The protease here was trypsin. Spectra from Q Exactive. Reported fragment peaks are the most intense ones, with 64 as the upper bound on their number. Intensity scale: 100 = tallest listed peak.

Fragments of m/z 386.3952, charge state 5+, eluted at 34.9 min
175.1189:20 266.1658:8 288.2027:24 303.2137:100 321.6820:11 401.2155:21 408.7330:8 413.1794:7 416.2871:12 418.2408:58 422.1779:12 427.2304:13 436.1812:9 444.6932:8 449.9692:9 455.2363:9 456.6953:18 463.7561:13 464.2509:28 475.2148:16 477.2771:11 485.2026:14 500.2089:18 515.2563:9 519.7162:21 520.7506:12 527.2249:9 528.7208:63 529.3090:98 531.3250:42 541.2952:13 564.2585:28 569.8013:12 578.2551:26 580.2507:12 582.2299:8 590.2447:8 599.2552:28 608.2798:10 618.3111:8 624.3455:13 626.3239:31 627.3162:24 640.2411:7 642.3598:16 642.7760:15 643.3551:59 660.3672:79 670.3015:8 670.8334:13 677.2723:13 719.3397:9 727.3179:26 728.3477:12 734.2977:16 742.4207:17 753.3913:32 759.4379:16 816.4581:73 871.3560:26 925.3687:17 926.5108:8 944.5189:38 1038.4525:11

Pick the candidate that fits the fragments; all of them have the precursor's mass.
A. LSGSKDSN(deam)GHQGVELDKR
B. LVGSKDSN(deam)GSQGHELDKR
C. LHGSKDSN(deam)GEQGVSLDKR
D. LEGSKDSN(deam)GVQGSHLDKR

Answer: A
Matched b and y ions per candidate: 15 for A, 6 for B, 5 for C and 5 for D.

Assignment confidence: very high, 99%
Labelled peaks: 175.1189 = y1, 266.1658 = y4^2, 303.2137 = y2, 321.6820 = y5-H2O^2, 401.2155 = y3-NH3, 408.7330 = y7^2, 418.2408 = y3, 463.7561 = y8-H2O^2, 464.2509 = y8-NH3^2, 531.3250 = y4, 541.2952 = y9^2, 569.8013 = y10^2, 618.3111 = y11-H2O^2, 627.3162 = y11^2, 642.3598 = y5-H2O, 660.3672 = y5, 670.8334 = y12^2, 719.3397 = y13-H2O^2, 728.3477 = y13^2, 759.4379 = y6, 816.4581 = y7, 926.5108 = y8-H2O, 944.5189 = y8